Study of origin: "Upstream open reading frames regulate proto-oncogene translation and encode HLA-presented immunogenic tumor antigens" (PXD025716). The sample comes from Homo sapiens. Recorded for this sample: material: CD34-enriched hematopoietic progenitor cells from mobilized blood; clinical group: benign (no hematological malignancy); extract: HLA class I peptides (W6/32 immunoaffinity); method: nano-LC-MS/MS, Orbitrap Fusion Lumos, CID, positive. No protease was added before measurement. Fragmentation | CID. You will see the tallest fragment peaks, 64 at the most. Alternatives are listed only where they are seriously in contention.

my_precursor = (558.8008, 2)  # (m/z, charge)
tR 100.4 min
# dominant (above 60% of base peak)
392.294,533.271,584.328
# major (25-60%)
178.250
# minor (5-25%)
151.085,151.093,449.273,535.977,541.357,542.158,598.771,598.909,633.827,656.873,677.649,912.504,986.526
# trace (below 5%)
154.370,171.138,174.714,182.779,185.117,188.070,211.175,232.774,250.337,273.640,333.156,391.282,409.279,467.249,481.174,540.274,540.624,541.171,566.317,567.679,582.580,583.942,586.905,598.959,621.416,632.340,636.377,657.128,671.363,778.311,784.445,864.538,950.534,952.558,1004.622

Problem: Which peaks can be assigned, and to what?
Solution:
333.156 y2 +QW
533.271 y4 +SL
632.340 y5 +V
584.328 b5
671.363 b6 +S
784.445 b7 +L
912.504 b8 +Q
467.249 b4-H2O
566.317 b5-H2O

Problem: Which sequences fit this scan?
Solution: EELLVSLQW (very strong, 99%)

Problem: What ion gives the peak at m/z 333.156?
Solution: Assignment for m/z 333.156: y2, i.e. the last 2 residues (QW), charge 1+.

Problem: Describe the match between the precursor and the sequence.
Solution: Calculated m/z 558.8004 implies an error of +0.7 ppm.

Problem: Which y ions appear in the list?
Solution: y2, y4 and y5.